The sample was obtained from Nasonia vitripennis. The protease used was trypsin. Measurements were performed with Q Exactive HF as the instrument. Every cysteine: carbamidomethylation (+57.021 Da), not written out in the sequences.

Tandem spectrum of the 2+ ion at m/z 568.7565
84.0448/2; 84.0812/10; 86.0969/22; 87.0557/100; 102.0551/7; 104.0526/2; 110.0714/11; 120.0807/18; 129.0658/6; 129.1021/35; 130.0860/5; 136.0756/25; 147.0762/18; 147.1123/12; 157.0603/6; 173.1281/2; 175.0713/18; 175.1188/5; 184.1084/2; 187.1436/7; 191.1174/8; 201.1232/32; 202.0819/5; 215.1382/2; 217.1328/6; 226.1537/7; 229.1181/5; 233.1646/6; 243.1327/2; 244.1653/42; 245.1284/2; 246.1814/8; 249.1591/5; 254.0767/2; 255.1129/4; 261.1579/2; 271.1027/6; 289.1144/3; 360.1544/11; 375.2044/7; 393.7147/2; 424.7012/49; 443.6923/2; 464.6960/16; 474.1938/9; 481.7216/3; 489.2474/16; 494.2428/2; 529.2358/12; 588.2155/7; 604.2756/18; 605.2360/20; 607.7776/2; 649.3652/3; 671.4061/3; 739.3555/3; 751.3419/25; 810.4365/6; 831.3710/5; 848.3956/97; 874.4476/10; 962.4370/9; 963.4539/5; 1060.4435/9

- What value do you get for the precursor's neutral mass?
  1135.498 Da, where the mass equals 2 times (m/z − 1.00728).

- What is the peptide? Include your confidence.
  SSNPFDNMPK
P(correct): 99%

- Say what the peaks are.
  y1 +K 147.1123, y2 +P 244.1653, y3 +M 375.2044, y4 +N 489.2474, y5 +D 604.2756, y6 +F 751.3419, y7 +P 848.3956, y7++ 424.7012, y8 +N 962.4370, y8++ 481.7216, b2 +SS 175.0713, b3 +N 289.1144, y1-H2O 129.1021, y1-NH3 130.0860, y2-H2O 226.1537, y7-NH3 831.3710, b2-H2O 157.0603, b3-H2O 271.1027, a2 147.0762, int(SN) 202.0819, int(PF-CO) 217.1328, int(PF) 245.1284, int(PFD) 360.1544, int(NPFD) 474.1938, int(PFDNM) 605.2360, K-NH3 immonium 84.0812, N immonium 87.0557, M immonium 104.0526, F immonium 120.0807

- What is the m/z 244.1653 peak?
  m/z 244.1653 = y2; the last 2 residues (PK), charge 1+.